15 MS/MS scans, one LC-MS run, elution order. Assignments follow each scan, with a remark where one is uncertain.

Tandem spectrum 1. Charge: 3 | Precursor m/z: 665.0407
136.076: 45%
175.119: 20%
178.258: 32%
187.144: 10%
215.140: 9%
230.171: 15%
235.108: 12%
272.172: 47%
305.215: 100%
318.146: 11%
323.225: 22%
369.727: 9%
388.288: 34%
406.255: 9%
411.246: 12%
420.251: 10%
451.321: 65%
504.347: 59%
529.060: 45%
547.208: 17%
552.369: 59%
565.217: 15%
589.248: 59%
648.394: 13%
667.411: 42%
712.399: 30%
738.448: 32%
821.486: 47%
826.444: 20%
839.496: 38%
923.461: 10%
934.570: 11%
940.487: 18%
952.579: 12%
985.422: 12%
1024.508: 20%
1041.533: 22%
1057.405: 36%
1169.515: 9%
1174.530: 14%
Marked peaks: 136.076: imm Y; 187.144: TI-CO internal; 215.140: TI internal; 235.108: AY internal; 305.215: cleaved tag; 369.727: b4^2; 411.246: b5-H2O^2; 420.251: b5^2; 451.321: y1; 504.347: b2; 552.369: y2; 667.411: b3; 712.399: y3; 738.448: b4; 821.486: b5-H2O; 826.444: y4; 839.496: b5; 923.461: y5-NH3; 934.570: b6-H2O; 940.487: y5; 952.579: b6; 1024.508: y6-NH3; 1041.533: y6
Leading candidate: K[TMTpro]AYATITNNC[Carbamidomethyl]TK[TMTpro], probability 80% / [TMTpro]-KAYATITNNC[Carbamidomethyl]TK[TMTpro], probability 20%
These differ only in where the modification sits.

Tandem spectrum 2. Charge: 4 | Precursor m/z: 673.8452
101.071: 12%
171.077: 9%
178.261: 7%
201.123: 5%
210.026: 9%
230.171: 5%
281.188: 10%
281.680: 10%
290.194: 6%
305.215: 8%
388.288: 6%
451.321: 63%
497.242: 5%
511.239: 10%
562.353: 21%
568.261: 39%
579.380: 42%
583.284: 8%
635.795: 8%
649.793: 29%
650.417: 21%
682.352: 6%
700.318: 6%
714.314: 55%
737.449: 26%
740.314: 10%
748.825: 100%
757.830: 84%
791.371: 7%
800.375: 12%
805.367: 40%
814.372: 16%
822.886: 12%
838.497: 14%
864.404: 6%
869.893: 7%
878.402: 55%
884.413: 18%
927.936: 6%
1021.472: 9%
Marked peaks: 101.071: imm Q; 201.123: SI internal; 281.680: y2-NH3^2; 290.194: y2^2; 305.215: cleaved tag; 451.321: y1; 511.239: b9^2; 562.353: y2-NH3; 568.261: b10^2; 579.380: y2; 583.284: b5; 649.793: b11^2; 650.417: y3; 682.352: b6; 714.314: b12^2; 737.449: y4; 748.825: b13-H2O^2; 757.830: b13^2; 805.367: b14-H2O^2; 814.372: b14^2; 838.497: y5; 869.893: b15-NH3^2; 878.402: b15^2; 884.413: b8; 927.936: b16^2; 1021.472: b9
Leading candidate: RAPEEVSDHNYESIQVTSAQK[TMTpro], probability 99%

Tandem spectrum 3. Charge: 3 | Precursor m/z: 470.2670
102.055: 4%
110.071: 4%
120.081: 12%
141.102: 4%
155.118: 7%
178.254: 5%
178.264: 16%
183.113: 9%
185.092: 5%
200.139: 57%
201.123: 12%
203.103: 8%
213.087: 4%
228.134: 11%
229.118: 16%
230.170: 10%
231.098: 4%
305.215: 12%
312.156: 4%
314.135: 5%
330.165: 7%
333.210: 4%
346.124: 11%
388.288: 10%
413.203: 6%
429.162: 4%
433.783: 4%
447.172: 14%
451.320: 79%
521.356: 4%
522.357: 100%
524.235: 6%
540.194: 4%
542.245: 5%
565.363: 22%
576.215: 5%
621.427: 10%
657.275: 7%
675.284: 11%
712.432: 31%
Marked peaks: 102.055: imm E; 185.092: TT-H2O internal; 201.123: a2; 203.103: TT internal; 213.087: ET-H2O internal; 229.118: b2; 231.098: ET internal; 305.215: cleaved tag; 312.156: b3-H2O; 330.165: b3; 346.124: TED internal; 413.203: b4-H2O; 447.172: TTED internal; 451.320: y1; 522.357: y2; 542.245: b5-H2O; 621.427: y3; 657.275: b6-H2O; 675.284: b6
Leading candidate: VETTEDLVAK[TMTpro], probability 99%

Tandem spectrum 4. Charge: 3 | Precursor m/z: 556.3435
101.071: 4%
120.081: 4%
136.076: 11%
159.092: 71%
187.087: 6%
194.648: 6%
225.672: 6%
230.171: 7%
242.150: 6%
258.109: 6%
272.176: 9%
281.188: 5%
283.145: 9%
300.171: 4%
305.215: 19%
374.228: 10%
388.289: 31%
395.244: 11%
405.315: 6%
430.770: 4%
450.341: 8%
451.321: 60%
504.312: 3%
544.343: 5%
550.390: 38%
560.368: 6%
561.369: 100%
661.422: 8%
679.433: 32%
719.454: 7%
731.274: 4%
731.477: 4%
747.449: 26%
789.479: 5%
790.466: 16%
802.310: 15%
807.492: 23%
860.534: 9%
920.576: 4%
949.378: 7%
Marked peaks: 101.071: imm Q; 159.092: imm W; 242.150: LQ internal; 258.109: QE internal; 272.176: WL-CO internal; 281.188: b2^2; 300.171: WL internal; 305.215: cleaved tag; 374.228: b3^2; 395.244: y4-H2O^2; 405.315: a1; 430.770: b4^2; 451.321: y1; 544.343: b2-NH3; 550.390: y2; 561.369: b2; 661.422: y3-H2O; 679.433: y3; 719.454: a3; 747.449: b3; 789.479: y4-H2O; 790.466: y4-NH3; 807.492: y4; 860.534: b4; 920.576: y5
Leading candidate: K[TMTpro]QWLQEVK[TMTpro], probability 75% / [TMTpro]-KQWLQEVK[TMTpro], probability 20%
These differ only in where the modification sits.

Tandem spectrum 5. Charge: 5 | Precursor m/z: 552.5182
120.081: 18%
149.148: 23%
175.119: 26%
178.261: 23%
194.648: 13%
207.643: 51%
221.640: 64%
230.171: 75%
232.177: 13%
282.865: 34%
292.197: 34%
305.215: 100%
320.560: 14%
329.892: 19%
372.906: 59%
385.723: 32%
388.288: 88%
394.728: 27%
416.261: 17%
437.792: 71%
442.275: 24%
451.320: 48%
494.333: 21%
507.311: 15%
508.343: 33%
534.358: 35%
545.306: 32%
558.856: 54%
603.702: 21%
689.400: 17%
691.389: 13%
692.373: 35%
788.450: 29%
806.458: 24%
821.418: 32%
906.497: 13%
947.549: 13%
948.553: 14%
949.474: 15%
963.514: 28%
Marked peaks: 120.081: imm F; 175.119: y1; 221.640: b1^2; 292.197: b2^3; 305.215: cleaved tag; 329.892: b3^3; 372.906: b4^3; 416.261: y3; 437.792: b2^2; 442.275: b1; 494.333: b3^2; 545.306: y4; 558.856: b4^2; 603.702: b7^3; 689.400: b9^3; 691.389: y8^2; 692.373: y5; 821.418: y6; 949.474: y7
Leading candidate: [TMTpro]-HK[TMTpro]LEMEK[TMTpro]QEFEQLR as its M+1 isotope, probability 99%

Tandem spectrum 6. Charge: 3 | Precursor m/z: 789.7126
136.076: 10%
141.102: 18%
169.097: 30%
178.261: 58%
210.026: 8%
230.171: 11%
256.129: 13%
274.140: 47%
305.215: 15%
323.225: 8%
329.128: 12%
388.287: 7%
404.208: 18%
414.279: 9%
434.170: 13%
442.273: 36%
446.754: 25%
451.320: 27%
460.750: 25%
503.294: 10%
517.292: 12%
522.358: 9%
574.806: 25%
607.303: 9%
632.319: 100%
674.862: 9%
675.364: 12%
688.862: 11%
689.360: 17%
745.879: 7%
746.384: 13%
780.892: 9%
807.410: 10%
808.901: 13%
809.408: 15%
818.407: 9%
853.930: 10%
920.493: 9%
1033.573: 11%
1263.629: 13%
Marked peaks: 141.102: PA-CO internal; 169.097: PA internal; 256.129: y3-H2O; 274.140: y3; 305.215: cleaved tag; 329.128: C[Carbamidomethyl]PA internal; 404.208: b4^2; 414.279: a1; 434.170: y4; 442.273: b1; 460.750: b5^2; 517.292: b6^2; 574.806: b7^2; 632.319: b8^2; 688.862: b9^2; 689.360: b9^2 iso1; 745.879: b10^2; 746.384: b10^2 iso1; 780.892: b11-NH3^2; 807.410: b4; 808.901: b12-H2O^2; 809.408: b12-H2O^2 iso1; 920.493: b5; 1033.573: b6; 1263.629: b8
Leading candidate: [TMTpro]-HPH[Oxidation]DIIDDINSGAVEC[Carbamidomethyl]PAS, probability 50% / [TMTpro]-HP[Oxidation]HDIIDDINSGAVEC[Carbamidomethyl]PAS, probability 25%
These differ only in where the modification sits.

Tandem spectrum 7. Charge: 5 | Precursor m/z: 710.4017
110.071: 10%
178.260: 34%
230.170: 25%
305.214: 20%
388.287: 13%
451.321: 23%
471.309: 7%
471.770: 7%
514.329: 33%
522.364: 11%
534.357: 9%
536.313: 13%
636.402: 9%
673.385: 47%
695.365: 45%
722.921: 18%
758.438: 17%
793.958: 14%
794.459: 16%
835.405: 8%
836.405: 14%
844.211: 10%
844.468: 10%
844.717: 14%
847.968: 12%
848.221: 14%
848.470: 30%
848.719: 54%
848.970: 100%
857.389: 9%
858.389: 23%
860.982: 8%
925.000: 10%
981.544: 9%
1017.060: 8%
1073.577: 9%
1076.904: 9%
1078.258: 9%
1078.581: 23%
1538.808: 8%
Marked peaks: 305.214: cleaved tag; 451.321: y1; 471.309: b3^2; 636.402: y3; 673.385: b7^2; 722.921: b8^2; 758.438: b9^2; 793.958: b10^2; 794.459: b10^2 iso1; 925.000: y11^2; 981.544: y12^2; 1017.060: y13^2
Leading candidate: [TMTpro]-GK[TMTpro]FTTSDVAAIETDK[TMTpro]EGVQNAK[TMTpro] and a sodium ion in place of a proton (+21.982 Da), position not fixed by the fragments, probability 40%

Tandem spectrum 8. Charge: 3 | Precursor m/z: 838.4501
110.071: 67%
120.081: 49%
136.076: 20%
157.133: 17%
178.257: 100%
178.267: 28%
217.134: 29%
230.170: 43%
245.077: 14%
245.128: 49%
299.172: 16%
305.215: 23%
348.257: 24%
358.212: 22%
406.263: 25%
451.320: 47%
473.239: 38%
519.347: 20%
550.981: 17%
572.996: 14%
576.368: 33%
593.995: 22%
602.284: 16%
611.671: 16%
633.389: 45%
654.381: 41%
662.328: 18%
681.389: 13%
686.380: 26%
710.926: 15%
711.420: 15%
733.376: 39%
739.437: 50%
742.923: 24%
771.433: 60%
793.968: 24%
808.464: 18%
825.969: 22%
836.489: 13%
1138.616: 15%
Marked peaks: 110.071: imm H; 120.081: imm F; 305.215: cleaved tag; 358.212: PFL internal; 473.239: PFLD internal; 602.284: PFLDE internal; 686.380: b8^2; 733.376: y6; 742.923: b9^2; 771.433: b10^2
Leading candidate: [TMTpro]-K[TMTpro]SM[Oxidation]AASGNLGHTPFLDEL as its M+1 isotope, probability 55%

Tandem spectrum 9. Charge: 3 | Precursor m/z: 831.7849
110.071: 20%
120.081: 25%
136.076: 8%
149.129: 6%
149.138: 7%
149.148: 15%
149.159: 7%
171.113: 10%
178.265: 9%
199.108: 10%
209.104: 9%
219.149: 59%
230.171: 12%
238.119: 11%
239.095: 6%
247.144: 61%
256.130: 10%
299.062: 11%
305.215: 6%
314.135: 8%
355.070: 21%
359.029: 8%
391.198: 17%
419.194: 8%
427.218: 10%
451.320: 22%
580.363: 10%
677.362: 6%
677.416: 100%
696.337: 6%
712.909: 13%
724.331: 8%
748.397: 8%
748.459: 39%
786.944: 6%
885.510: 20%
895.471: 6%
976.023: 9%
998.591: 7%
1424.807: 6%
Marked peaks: 110.071: imm H; 120.081: imm F; 136.076: imm Y; 171.113: PT-CO internal; 199.108: PT internal; 209.104: HA internal; 219.149: a2; 238.119: PTG-H2O internal; 247.144: b2; 256.130: PTG internal; 305.215: cleaved tag; 314.135: PSE internal; 419.194: PTGY internal; 427.218: PSEI internal; 451.320: y1; 580.363: y2; 677.362: PSEILH internal; 677.416: y3; 712.909: y10^2; 748.459: y4; 885.510: y5; 998.591: y6; 1424.807: y10
Leading candidate: VFVPTGYSAFPSEILHAPEK[TMTpro], probability 90%

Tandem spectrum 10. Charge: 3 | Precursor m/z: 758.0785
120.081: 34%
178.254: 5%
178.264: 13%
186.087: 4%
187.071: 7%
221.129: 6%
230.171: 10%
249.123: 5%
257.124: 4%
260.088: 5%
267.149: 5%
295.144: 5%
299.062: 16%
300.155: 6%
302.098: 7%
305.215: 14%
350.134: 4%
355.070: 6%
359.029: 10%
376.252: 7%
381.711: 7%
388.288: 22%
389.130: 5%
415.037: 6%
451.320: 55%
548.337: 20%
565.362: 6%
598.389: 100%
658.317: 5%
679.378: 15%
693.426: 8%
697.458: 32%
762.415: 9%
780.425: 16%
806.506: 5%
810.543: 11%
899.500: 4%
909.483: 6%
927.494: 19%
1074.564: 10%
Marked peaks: 120.081: imm F; 187.071: GE internal; 221.129: TF-CO internal; 249.123: TF internal; 260.088: SDG internal; 267.149: FF-CO internal; 295.144: FF internal; 300.155: GEL internal; 302.098: DGE internal; 305.215: cleaved tag; 350.134: FSD internal; 381.711: b4-H2O^2; 389.130: SDGE internal; 451.320: y1; 548.337: b2; 598.389: y2; 658.317: b9-H2O^2; 679.378: b3; 697.458: y3; 762.415: b4-H2O; 780.425: b4; 810.543: y4; 899.500: a5; 909.483: b5-H2O; 927.494: b5; 1074.564: b6
Leading candidate: DK[TMTpro]MTFFSDGELVFK[TMTpro], probability 99%

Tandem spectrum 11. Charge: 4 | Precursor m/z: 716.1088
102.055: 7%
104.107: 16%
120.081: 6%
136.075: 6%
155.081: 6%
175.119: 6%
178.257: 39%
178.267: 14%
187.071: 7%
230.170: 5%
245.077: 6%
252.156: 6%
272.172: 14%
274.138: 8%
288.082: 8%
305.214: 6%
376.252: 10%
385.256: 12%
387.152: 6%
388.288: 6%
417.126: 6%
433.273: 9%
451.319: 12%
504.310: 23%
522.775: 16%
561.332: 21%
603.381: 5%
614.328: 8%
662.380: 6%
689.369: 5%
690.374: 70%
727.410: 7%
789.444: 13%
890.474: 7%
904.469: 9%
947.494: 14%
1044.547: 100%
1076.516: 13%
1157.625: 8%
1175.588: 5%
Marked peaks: 102.055: imm E; 136.075: imm Y; 155.081: PG internal; 175.119: y1; 187.071: GE internal; 245.077: DE internal; 272.172: y2; 288.082: N[Deamidated]GD internal; 305.214: cleaved tag; 376.252: b1; 385.256: y3; 387.152: VN[Deamidated]GD internal; 417.126: GDED internal; 433.273: b2; 504.310: b3; 522.775: y9^2; 561.332: b4; 614.328: y5; 662.380: a5; 690.374: b5; 727.410: y6; 789.444: b6; 890.474: y7; 904.469: b7; 947.494: y8; 1044.547: y9; 1076.516: b9; 1157.625: y10; 1175.588: b10
Leading candidate: [TMTpro]-AGAGEVN[Deamidated]GDVGDEDLLPGYLNDIPR, probability 98%

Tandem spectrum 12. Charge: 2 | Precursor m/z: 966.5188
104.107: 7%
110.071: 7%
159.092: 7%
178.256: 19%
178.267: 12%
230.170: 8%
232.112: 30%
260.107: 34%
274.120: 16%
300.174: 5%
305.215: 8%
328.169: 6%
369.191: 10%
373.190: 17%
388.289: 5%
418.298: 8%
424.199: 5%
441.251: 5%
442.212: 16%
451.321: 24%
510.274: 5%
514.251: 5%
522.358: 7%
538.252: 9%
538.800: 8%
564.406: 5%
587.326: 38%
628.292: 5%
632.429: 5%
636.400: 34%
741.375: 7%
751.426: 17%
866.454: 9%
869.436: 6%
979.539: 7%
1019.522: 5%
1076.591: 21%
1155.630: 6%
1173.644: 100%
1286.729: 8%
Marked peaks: 159.092: imm W; 232.112: a2; 260.107: b2; 274.120: SW internal; 300.174: WL internal; 305.215: cleaved tag; 373.190: b3; 442.212: b4-H2O; 451.321: y1; 522.358: y2; 538.252: PPLDD internal; 538.800: y8^2; 587.326: y9^2; 628.292: b5-H2O; 636.400: y4; 741.375: b6-H2O; 751.426: y5; 866.454: y6; 979.539: y7; 1076.591: y8; 1155.630: y9-H2O; 1173.644: y9; 1286.729: y10
Leading candidate: C[Carbamidomethyl]VLSWLPPLDDGGAK[TMTpro], probability 99%

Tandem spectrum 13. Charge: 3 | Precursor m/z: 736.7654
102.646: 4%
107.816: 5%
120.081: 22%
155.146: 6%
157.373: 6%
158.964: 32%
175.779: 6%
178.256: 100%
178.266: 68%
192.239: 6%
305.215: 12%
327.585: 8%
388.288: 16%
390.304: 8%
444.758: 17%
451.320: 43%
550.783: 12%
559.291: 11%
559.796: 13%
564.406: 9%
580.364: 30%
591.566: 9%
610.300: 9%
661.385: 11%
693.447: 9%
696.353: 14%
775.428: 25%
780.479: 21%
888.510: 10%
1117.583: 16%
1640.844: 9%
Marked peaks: 305.215: cleaved tag; 390.304: a1; 451.320: y1; 580.364: y2; 661.385: b3; 693.447: y3; 775.428: b4; 780.479: y4; 888.510: b5; 1117.583: b7
Leading candidate: [TMTpro]-LN[Deamidated]QNLNDVLVSLEK[TMTpro], probability 70% / [TMTpro]-LNQ[Deamidated]NLNDVLVSLEK[TMTpro], probability 25%
These differ only in where the modification sits.

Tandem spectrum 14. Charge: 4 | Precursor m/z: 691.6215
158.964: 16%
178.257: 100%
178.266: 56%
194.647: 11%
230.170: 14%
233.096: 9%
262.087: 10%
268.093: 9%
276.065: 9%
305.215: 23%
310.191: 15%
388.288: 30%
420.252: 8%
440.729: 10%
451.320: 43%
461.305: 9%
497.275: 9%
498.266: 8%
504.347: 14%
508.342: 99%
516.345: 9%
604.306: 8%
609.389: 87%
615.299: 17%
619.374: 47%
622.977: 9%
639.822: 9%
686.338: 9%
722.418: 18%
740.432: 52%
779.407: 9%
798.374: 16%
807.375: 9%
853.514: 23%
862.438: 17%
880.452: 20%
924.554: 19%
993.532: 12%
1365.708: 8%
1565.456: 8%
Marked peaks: 233.096: TM internal; 262.087: C[Carbamidomethyl]T internal; 276.065: DC[Carbamidomethyl] internal; 305.215: cleaved tag; 310.191: b3^2; 440.729: b5^2; 451.320: y1; 497.275: b6^2; 504.347: b2; 508.342: y2; 604.306: b8-H2O^2; 609.389: y3; 619.374: b3; 722.418: y4-H2O; 740.432: y4; 779.407: b4; 798.374: b12-H2O^2; 807.375: b12^2; 853.514: y5; 862.438: b5-H2O; 880.452: b5; 924.554: y6; 993.532: b6
Leading candidate: K[TMTpro]ADC[Carbamidomethyl]TITMADSDLLALMTGK[TMTpro], probability 90% / [TMTpro]-KADC[Carbamidomethyl]TITMADSDLLALMTGK[TMTpro], probability 5%
These differ only in where the modification sits.

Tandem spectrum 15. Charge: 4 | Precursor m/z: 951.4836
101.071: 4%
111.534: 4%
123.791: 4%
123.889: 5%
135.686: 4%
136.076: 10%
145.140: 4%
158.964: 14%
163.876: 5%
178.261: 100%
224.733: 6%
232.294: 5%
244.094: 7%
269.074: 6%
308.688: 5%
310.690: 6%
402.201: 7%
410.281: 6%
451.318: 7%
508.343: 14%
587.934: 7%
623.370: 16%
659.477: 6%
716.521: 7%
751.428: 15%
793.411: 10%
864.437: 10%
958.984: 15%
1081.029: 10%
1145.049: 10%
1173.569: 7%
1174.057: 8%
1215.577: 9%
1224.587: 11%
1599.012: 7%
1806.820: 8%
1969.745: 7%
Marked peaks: 101.071: imm Q; 136.076: imm Y; 451.318: y1; 508.343: y2; 623.370: y3; 751.428: y4; 958.984: b14^2; 1145.049: b17^2; 1173.569: b18^2; 1215.577: b19-NH3^2
Leading candidate: [TMTpro]-STGMIEMVMDRFTIENEGTYTVQIQDGK[TMTpro] as its M+1 isotope, probability 85%

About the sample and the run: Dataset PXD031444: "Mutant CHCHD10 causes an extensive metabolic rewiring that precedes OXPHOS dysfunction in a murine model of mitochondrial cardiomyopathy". Source organism: Mus musculus. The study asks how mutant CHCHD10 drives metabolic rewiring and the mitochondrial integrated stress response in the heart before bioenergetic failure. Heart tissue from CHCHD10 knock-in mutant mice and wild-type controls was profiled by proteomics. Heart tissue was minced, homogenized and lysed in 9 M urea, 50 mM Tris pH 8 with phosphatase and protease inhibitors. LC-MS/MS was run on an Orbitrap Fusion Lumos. Enzyme: trypsin. Instrument and fragmentation method: Orbitrap Fusion Lumos, HCD.